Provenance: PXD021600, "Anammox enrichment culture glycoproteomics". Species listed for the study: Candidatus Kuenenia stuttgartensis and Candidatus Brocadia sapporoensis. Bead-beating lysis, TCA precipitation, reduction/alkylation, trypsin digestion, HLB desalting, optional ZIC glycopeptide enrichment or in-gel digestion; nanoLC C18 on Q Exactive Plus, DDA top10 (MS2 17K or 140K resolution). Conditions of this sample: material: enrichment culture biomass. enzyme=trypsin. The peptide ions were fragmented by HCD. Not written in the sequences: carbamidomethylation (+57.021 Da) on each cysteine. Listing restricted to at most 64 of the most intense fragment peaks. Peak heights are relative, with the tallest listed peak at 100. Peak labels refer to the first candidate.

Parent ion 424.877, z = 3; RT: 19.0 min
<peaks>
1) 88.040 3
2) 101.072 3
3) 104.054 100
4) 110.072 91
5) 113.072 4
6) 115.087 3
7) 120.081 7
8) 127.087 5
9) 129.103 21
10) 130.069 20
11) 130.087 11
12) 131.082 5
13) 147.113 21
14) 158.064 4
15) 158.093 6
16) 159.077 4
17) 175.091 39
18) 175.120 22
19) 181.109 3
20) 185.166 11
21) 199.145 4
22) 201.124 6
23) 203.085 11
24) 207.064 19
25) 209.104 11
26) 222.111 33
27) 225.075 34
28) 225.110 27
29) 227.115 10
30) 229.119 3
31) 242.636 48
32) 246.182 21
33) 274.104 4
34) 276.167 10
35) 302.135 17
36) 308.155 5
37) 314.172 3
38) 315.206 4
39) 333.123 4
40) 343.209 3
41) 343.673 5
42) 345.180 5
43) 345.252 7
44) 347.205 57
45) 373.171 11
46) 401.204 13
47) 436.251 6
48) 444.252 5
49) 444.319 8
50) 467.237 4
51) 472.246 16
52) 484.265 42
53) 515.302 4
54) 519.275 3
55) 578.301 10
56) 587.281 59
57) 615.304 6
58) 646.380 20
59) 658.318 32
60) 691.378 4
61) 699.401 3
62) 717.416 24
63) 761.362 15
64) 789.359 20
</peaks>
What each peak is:
* 175.12 = y1 +R
* 276.17 = y2 +T
* 347.21 = y3 +A
* 484.27 = y4 +H
* 242.64 = y4^2
* 615.30 = y5 +M
* 308.16 = y5^2
* 343.67 = y6^2 +A
* 343.21 = b3 +SRV
* 587.28 = b5 +ED
* 658.32 = b6 +A
* 789.36 = b7 +M
* 158.09 = y1-NH3
* 467.24 = y4-NH3
* 227.12 = b2-NH3
* 761.36 = a7
* 175.09 = internal AM-CO
* 181.11 = internal HA-CO
* 201.12 = internal VE-CO
* 203.09 = internal AM
* 209.10 = internal HA
* 229.12 = internal VE
* 88.04 = imm D
* 104.05 = imm M
* 110.07 = imm H
Best candidate: SRVEDAMHATR (firm)
Matched intensity: 59% | Backbone bonds with an ion: 7 of 10 | Source protein: Chaperonin GroEL (groEL, Q1PZK4) | Protein positions: 394-404 | Taxon: Kuenenia stuttgartiensis | Order taken from the database: S1-V3, E4-D5